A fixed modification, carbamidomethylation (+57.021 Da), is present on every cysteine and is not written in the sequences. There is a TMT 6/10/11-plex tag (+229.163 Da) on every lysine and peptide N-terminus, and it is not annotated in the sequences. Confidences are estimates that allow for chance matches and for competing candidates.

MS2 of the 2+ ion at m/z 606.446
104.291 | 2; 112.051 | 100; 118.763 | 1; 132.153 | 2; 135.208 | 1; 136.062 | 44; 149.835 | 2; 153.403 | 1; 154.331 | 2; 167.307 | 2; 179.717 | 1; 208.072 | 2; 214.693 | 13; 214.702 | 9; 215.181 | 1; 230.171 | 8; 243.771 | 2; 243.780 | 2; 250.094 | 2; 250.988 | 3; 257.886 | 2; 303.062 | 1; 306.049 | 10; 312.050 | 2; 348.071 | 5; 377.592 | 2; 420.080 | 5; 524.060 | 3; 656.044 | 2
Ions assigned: no ion series assigned
Putative peptide: unassigned
Precursor neutral mass: 1210.877 Da

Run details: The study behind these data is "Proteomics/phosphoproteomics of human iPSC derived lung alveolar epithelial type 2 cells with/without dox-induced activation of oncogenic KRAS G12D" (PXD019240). The sample was prepared from Homo sapiens. The sample: strain: iPSC line with NKX2-1 GFP and SFTPC tdTomato reporters; material: iPSC-derived alveolar epithelial type 2 cells; genotype: doxycycline-inducible KRAS G12D in AAVS1; extract: whole proteome; tmt mix: doxycycline vs vehicle. Digested with trypsin. Tandem mass spectra were obtained on Q Exactive HF-X. These are deconvoluted peaks, so an ion of higher charge, the precursor included, can appear at its 1+ m/z.